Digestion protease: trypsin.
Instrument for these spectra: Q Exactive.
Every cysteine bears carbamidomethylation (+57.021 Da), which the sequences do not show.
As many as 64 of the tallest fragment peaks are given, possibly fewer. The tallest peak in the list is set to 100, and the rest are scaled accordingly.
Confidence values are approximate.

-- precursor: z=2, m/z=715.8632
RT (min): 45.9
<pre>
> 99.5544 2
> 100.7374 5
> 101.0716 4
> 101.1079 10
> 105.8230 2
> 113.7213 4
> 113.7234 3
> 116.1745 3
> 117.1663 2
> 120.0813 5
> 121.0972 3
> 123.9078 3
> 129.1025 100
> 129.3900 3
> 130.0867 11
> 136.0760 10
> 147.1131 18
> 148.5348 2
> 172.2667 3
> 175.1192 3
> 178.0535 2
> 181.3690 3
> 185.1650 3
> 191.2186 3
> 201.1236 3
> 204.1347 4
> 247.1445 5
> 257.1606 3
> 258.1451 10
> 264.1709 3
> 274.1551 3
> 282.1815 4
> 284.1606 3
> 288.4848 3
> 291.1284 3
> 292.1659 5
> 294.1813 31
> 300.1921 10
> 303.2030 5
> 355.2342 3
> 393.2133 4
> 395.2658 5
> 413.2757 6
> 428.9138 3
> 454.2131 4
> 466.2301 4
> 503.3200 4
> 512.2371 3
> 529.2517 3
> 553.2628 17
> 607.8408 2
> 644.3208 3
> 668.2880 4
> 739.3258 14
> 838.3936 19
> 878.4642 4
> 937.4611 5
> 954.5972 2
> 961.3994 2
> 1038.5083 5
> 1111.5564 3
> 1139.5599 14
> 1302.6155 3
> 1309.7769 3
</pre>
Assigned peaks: 129.1025 = y1-18, 294.1813 = y2, 838.3936 = y8, 147.1131 = y1, 553.2628 = y5, 1139.5599 = y11, 739.3258 = y7, 130.0867 = y1-17, 136.0760 = immonium Y, 300.1921 = internal TVV, 101.1079 = a1, 937.4611 = y9, 1038.5083 = y10, 120.0813 = immonium F, 292.1659 = b2, 878.4642 = b8, 393.2133 = b3, 668.2880 = y6, 282.1815 = internal TVV-18, 466.2301 = y4, 1302.6155 = y12, 274.1551 = b2-18, 264.1709 = a2, 201.1236 = internal TV
Suggested sequence: KYTTVVADSGDFK, very strong, 99%
Modified residues: none; Monoisotopic mass: 1429.7089 Da; Precursor mass error: +2.1 ppm; Matched intensity: 69%; Cleavages seen: 11 of 12